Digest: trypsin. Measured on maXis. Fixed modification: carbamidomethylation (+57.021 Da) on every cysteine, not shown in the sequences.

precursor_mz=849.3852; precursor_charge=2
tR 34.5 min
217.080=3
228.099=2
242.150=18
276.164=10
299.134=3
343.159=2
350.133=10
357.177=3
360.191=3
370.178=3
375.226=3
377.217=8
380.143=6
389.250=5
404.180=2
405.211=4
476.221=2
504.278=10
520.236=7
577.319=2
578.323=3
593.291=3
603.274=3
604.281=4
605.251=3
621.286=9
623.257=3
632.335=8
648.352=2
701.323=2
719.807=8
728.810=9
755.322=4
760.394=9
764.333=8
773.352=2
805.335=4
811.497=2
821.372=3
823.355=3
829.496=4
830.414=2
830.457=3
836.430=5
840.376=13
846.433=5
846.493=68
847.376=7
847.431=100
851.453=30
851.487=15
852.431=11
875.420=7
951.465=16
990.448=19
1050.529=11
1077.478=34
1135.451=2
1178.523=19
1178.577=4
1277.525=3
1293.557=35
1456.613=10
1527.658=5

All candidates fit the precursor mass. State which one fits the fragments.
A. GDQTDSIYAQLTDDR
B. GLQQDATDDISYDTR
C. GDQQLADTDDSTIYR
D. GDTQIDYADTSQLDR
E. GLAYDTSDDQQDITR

Option E: GLAYDTSDDQQDITR. b and y ions that find a matching peak: 0 for A, 3 for B, 0 for C, 0 for D and 19 for E.

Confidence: confident, 99%
Ions assigned:
217.080,int. DT
242.150,b3
276.164,y2
350.133,int. AYD
357.177,int. QDI
377.217,a4
380.143,int. YDT
389.250,y3
405.211,b4
504.278,y4
520.236,b5
593.291,a6
603.274,b6-H2O
621.286,b6
632.335,y5
719.807,y12-H2O^2+
728.810,y12^2+
755.322,y13-H2O^2+
760.394,y6
764.333,y13^2+
805.335,b8-H2O
823.355,b8
840.376,p-H2O^2+
875.420,y7
990.448,y8
1077.478,y9
1178.523,y10
1293.557,y11
1456.613,y12
1527.658,y13